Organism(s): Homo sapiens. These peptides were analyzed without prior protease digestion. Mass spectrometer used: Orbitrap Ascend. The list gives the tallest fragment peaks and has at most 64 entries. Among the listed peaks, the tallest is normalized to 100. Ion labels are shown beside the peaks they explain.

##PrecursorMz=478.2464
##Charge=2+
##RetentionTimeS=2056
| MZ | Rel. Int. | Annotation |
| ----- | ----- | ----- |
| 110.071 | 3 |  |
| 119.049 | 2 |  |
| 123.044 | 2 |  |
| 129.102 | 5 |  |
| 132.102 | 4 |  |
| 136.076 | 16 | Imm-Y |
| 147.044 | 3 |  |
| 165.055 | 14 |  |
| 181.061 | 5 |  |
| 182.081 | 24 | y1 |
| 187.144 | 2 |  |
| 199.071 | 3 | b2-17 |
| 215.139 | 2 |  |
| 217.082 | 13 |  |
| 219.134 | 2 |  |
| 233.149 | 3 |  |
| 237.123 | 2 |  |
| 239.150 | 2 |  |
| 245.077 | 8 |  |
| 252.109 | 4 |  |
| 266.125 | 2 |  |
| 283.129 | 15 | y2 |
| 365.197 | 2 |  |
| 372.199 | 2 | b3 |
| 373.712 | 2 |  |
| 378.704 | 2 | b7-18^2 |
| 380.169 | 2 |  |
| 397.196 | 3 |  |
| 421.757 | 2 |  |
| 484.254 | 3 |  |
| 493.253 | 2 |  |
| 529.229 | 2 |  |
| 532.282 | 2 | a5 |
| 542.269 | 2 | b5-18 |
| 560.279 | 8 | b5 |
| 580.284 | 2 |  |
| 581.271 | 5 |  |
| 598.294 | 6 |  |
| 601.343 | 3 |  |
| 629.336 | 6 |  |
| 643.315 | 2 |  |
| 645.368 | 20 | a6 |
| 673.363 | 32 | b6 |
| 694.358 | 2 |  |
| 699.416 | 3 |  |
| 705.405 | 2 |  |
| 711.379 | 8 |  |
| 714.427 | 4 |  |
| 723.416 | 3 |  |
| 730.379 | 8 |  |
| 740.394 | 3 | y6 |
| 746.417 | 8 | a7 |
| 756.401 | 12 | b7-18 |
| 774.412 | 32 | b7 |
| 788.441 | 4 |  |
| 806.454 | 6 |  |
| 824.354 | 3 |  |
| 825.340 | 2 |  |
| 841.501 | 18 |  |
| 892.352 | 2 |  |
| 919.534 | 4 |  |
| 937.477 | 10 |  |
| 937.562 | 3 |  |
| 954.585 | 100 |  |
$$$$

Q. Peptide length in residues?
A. 8 amino acid residues.

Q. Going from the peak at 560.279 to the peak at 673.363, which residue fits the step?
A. A residue mass of 113.084, that of leucine or isoleucine (L/I), matches the observed gap of 113.084.

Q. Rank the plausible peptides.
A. SQRSTLTY (prob. 99%)